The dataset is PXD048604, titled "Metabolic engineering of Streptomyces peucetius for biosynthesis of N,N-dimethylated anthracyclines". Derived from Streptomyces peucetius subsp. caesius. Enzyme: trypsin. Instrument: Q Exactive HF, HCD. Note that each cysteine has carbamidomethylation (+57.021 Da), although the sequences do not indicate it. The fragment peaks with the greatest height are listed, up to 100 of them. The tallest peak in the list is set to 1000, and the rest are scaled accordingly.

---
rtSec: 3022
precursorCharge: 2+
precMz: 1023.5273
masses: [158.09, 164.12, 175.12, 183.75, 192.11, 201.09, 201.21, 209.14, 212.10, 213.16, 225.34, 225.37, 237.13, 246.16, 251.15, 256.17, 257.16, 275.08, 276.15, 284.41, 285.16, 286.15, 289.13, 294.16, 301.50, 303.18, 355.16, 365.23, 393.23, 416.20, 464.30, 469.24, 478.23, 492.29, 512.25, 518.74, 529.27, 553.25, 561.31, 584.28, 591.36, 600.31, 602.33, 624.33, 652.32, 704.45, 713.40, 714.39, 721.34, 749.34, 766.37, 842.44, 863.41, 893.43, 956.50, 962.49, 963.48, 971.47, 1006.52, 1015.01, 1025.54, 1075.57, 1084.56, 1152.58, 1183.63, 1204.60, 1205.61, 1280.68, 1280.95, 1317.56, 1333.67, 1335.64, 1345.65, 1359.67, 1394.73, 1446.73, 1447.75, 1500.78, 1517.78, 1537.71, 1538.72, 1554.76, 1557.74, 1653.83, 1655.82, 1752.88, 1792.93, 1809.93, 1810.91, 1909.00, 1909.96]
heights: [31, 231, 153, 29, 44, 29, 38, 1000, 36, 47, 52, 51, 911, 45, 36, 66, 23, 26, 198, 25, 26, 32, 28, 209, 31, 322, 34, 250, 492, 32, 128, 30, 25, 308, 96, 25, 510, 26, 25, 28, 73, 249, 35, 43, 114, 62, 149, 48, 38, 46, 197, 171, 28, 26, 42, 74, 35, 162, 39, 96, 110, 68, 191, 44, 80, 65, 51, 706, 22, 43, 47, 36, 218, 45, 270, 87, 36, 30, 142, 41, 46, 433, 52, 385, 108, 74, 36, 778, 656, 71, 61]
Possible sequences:
- HVGVVCNPVLEELAPEQR (prob. 99%)
Mods: only the fixed ones; Molecular formula: C88H144N26O28S; Monoisotopic mass: 2045.0364 Da; Matched intensity: 77%; Cleavages seen: 16 of 17; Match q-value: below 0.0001
What each peak is: 158.09 [y1-NH3], 175.12 [y1], 209.14 [a2], 212.10 [NP internal], 213.16 [VL internal], 237.13 [b2], 256.17 [VGV internal], 275.08 [CN internal], 276.15 [b3-H2O], 286.15 [y2-NH3], 294.16 [b3], 303.18 [y2], 355.16 [PEQ internal], 365.23 [a4], 393.23 [b4], 416.20 [GVVC internal], 464.30 [a5], 492.29 [b5], 512.25 [y4-NH3], 529.27 [y4], 600.31 [y5], 624.33 [a6], 652.32 [b6], 713.40 [y6], 749.34 [b7-NH3], 766.37 [b7], 842.44 [y7], 863.41 [b8], 962.49 [b9], 971.47 [y8], 1015.01 [p-NH3(2+)], 1075.57 [b10], 1084.56 [y9], 1183.63 [y10], 1280.68 [y11], 1333.67 [b12], 1394.73 [y12], 1446.73 [b13], 1517.78 [b14], 1537.71 [y13-NH3], 1538.72 [y13-NH3 iso1], 1554.76 [y13], 1653.83 [y14], 1752.88 [y15], 1809.93 [y16], 1909.00 [y17]